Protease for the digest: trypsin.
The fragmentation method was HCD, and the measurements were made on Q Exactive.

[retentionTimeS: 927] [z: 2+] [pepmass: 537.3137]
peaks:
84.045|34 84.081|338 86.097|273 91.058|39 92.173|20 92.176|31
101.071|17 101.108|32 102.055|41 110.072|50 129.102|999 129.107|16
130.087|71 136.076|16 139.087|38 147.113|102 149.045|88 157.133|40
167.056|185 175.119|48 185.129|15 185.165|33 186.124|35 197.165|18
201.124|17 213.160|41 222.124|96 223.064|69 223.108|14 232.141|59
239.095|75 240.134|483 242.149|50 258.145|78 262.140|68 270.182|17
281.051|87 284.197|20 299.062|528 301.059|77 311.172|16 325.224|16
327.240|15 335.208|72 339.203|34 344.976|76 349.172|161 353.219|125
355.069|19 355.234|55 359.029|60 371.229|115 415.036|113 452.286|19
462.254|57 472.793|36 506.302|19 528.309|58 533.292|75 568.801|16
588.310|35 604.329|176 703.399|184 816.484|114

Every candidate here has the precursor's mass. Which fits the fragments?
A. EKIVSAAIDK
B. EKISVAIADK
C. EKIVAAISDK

C, that is, EKIVAAISDK. Matched b and y fragment ions: 8 for A, 7 for B and 11 for C.

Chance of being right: 0.99
Explained peaks:
129.102 → y_1-H2O
240.134 → b_2-H2O
84.081 → Imm-K-NH3
86.097 → Imm-L/I
703.399 → y_7
604.329 → y_6
349.172 → y_3
353.219 → b_3-H2O
371.229 → b_3
816.484 → y_8
147.113 → y_1
258.145 → b_2
533.292 → y_5
130.087 → y_1-NH3
262.140 → y_2
528.309 → precursor-H2O(2+)
462.254 → y_4
355.234 → int IVAA
242.149 → int VAA
102.055 → a_1
472.793 → y_9(2+)
84.045 → Imm-E-H2O
101.108 → Imm-K
284.197 → int IVA
452.286 → b_4-H2O